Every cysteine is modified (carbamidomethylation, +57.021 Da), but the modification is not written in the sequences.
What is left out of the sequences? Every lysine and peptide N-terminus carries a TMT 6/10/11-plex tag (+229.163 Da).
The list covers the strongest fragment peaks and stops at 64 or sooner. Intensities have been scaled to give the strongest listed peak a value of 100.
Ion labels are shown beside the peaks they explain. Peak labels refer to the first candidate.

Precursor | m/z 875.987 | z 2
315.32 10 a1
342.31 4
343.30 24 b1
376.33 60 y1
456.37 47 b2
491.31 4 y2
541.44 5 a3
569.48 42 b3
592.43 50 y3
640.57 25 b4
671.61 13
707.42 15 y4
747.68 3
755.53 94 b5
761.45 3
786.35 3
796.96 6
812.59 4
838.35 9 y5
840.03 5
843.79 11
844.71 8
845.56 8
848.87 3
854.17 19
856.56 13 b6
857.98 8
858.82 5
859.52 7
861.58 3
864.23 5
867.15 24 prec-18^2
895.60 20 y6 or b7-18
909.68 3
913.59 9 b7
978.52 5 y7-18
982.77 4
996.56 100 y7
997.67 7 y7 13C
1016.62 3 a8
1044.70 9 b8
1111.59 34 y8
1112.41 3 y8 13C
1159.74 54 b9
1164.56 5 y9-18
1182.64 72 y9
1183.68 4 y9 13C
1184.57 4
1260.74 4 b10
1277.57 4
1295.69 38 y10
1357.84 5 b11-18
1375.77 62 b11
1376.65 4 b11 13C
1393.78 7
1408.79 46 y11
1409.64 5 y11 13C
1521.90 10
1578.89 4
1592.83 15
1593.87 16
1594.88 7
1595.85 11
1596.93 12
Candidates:
* ILIAN[Deamidated]TGMDTDK | 99%
Molecular formula: C70[13C]8H133N15[15N]2O25S | Calculated monoisotopic mass: 1749.9588 Da | Matched intensity: 81% | Bonds covered: 11 of 11 | Protein match: T-complex protein 1 subunit beta (CCT2, P78371) | Taxon: Homo sapiens | Precursor neutral mass: 1749.959 Da

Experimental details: Sample: Homo sapiens. Experimental condition: run type: fraction series; strain: Jurkat; material: cells; health: T-cell acute lymphoblastic leukemia cell line; time: 4 hours; tmt channels: vehicle (DMSO) x3, ALV1 1 µM, ALV2 1 µM; fraction: 23. The peptides result from digestion with trypsin. The peptide ions were fragmented by CID; the mass spectrometer was Orbitrap Fusion Lumos. Fragment tolerance: 0.5 m/z.